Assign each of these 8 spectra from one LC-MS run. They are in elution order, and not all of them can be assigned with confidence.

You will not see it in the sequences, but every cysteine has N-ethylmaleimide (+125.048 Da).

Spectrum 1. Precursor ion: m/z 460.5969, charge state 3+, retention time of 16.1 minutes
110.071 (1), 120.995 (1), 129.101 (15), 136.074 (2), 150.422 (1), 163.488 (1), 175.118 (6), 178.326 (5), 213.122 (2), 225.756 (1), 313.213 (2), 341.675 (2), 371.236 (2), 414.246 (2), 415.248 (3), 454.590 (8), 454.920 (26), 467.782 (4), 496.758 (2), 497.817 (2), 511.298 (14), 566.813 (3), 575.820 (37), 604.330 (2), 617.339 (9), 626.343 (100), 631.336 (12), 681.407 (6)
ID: KTESPRPAAAPVR (98%)
Modifications: none
Explained intensity: 81%
Matched peaks: 626.343 is y12++ | 575.820 is y11++ | 454.920 is p-NH3+++ | 511.298 is y10++ | 617.339 is y12-H2O++ | 454.590 is p-H2O+++ | 175.118 is y1 | 681.407 is y7 | 467.782 is y9++ | 566.813 is y11-H2O++ | 213.122 is b2-NH3 | 341.675 is b6-NH3++ | 496.758 is b10-NH3++ | 371.236 is y3

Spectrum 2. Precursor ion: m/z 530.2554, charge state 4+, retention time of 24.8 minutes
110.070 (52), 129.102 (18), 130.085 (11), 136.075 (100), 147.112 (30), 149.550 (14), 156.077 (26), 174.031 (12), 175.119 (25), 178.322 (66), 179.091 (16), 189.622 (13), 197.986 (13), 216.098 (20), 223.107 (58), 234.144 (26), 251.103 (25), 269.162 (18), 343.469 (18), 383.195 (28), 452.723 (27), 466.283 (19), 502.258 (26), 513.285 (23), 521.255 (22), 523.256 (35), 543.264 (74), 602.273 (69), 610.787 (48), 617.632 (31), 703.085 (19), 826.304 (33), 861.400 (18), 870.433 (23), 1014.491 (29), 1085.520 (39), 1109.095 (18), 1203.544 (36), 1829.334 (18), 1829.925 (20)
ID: unknown

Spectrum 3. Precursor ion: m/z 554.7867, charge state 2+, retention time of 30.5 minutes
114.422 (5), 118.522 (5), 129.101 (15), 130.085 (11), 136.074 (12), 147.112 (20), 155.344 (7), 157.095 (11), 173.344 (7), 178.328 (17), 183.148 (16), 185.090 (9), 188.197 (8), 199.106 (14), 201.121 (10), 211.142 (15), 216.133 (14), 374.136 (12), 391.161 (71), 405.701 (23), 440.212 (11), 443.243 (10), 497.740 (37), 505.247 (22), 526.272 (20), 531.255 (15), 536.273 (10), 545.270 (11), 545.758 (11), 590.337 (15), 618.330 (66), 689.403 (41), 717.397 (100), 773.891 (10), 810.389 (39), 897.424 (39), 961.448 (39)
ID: no peptide assigned

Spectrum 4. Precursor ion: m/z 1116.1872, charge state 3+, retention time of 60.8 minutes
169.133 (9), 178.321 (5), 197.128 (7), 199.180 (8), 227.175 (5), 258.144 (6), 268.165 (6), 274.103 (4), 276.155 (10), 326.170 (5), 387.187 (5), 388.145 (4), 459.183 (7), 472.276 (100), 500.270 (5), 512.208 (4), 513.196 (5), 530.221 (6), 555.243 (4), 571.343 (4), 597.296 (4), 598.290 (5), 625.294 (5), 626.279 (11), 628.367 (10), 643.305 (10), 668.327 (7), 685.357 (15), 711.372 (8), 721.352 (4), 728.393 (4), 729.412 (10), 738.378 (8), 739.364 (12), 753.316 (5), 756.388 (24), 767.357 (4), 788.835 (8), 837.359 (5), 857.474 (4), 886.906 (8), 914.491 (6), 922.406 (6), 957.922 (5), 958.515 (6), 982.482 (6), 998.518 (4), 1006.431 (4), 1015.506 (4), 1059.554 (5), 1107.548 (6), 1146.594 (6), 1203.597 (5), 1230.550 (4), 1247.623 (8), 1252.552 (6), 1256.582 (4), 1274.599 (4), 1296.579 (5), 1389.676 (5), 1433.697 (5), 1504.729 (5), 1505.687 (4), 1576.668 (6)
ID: unknown

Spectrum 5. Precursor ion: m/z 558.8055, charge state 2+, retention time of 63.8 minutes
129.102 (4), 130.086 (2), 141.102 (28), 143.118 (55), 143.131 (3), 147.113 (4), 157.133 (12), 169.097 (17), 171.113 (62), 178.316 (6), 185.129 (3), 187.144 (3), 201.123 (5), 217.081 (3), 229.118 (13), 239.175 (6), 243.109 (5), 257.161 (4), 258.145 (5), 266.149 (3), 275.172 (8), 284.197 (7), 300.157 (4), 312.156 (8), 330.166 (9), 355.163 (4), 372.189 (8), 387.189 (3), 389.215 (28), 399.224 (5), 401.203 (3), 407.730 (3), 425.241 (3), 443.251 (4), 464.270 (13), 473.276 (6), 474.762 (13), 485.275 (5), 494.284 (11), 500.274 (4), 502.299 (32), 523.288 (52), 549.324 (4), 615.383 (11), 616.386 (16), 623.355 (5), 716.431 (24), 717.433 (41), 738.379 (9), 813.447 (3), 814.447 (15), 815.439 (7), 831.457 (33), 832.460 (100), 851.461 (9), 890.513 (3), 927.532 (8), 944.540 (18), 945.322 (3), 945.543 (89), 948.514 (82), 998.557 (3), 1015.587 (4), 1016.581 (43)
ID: APPLDFSTLR (75%)
Matched peaks: 948.514 is y8 | 523.288 is y9++ | 141.102 is a2 | 169.097 is b2 | 474.762 is y8++ | 738.379 is y6 | 851.461 is y7 | 623.355 is y5 | 266.149 is b3

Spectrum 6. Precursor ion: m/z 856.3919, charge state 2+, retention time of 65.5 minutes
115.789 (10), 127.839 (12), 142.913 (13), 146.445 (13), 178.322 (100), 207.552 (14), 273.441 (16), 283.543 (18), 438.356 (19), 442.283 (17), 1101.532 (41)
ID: TSMYQTCGVDVLNR (60%)
Matched peaks: 1101.532 is y9

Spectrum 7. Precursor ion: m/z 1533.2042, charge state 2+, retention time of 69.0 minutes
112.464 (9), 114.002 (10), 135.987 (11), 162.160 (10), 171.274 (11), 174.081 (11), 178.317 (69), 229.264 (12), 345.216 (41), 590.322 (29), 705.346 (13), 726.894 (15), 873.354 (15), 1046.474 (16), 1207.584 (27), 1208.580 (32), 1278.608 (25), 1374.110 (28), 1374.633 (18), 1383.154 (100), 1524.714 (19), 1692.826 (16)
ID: TAEPASTNDSAESLADNLASSTLNDSSAPTK (60%)
Matched peaks: 345.216 is y3 | 1208.580 is y12 isotope | 590.322 is y6 | 1374.110 is y28-NH3++ | 1207.584 is y12 | 1278.608 is y13 | 1524.714 is p-NH3++ | 1374.633 is b14 | 705.346 is y7

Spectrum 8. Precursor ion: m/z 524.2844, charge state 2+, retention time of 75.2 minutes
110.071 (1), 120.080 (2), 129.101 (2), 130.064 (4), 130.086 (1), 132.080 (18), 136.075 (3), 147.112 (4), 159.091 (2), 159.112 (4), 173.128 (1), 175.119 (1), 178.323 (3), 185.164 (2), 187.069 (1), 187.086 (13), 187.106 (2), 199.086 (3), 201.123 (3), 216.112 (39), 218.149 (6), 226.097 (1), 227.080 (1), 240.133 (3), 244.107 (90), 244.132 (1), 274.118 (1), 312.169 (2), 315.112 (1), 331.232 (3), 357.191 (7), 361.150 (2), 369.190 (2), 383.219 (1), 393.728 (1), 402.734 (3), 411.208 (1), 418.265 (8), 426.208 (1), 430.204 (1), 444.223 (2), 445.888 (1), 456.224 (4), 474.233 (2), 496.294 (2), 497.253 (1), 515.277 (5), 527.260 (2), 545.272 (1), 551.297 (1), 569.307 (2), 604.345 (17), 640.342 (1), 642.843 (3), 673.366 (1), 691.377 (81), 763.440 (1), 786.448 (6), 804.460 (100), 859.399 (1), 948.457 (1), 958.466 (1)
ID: GWLSWSIAK (95%); alternatively GWLSWTVAK (5%)
The evidence is split between these peptides.
Modifications: none
Explained intensity: 80%
Matched peaks, assuming the first: 804.460 is y7 | 244.107 is b2 | 691.377 is y6 | 216.112 is a2 | 604.345 is y5 | 418.265 is y4 | 357.191 is b3 | 786.448 is y7-H2O | 218.149 is y2 | 515.277 is p-H2O++ | 147.112 is y1 | 331.232 is y3 | 402.734 is y7++ | 201.123 is y2-NH3 | 444.223 is b4 | 159.091 is Imm-W | 474.233 is internal LSWS | 129.101 is y1-H2O | 361.150 is internal SWS | 673.366 is y6-H2O | 393.728 is y7-H2O++ | 226.097 is b2-H2O | 426.208 is b4-H2O | 274.118 is internal SW | 130.086 is y1-NH3

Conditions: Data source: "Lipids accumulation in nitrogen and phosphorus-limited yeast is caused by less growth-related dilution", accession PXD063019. Organisms in this study: Yarrowia lipolytica and Rhodotorula toruloides. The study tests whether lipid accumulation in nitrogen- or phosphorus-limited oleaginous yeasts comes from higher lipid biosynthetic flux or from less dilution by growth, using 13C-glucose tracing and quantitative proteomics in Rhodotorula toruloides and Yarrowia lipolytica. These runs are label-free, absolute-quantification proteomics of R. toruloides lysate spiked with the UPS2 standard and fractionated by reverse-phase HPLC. Digested with trypsin. Fragmentation used: HCD.